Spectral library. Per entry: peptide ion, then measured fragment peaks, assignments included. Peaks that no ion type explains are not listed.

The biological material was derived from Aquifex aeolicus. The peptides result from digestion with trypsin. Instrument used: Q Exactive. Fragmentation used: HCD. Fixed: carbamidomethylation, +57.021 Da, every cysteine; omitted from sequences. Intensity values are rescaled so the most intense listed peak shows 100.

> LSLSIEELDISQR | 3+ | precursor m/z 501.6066
173.128 <21> a2
175.119 <26> y1
201.123 <53> b2
215.139 <14> internal IE-28
229.118 <22> internal LD
241.080 <8> internal EE-18
243.134 <19> internal IE
259.092 <12> internal EE
296.196 <13> b3-18
303.178 <14> y2
312.155 <6> internal SIE-18
330.167 <10> internal SIE
372.176 <9> internal IEE
383.229 <23> b4-18
390.209 <74> y3
401.239 <10> b4
496.315 <6> b5-18
503.294 <65> y4
618.320 <100> y5
731.410 <23> y6
860.448 <21> y7
989.486 <8> y8
Probability: 0.99

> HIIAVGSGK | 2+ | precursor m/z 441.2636
185.128 <3> internal IA
186.123 <8> y2-18
199.180 <3> internal II-28
204.134 <16> y2
223.155 <100> a2
227.174 <2> internal II
251.150 <52> b2
273.156 <2> y3-18
291.166 <12> y3
298.213 <4> internal IIA
330.176 <4> y4-18
346.224 <12> b3-18
348.188 <23> y4
364.234 <7> b3
429.246 <4> y5-18
432.257 <2> prec-18^2
435.272 <10> b4
447.257 <18> y5
518.294 <21> y6
534.345 <4> b5
591.362 <3> b6
613.368 <6> y7-18
631.377 <69> y7
744.462 <25> y8
Probability: 0.99

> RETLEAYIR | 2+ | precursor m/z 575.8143
157.108 <14> y1-18
175.119 <81> y1
271.176 <17> y2-17
522.300 <28> y4
567.300 <100> prec-17^2
629.322 <19> b5
700.363 <25> b6
863.426 <25> b7
865.469 <20> y7
948.510 <16> a8
976.499 <18> b8
994.518 <15> y8
Probability: 0.99

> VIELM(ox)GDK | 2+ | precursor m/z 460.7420
185.165 <100> a2
213.159 <29> b2
319.160 <11> y3
402.197 <11> y7-18^2
466.197 <9> y4
515.283 <9> y5-64
579.280 <19> y5
644.324 <61> y6-64
690.312 <20> y6-18
708.321 <72> y6
757.413 <17> y7-64
821.409 <31> y7
Probability: 0.99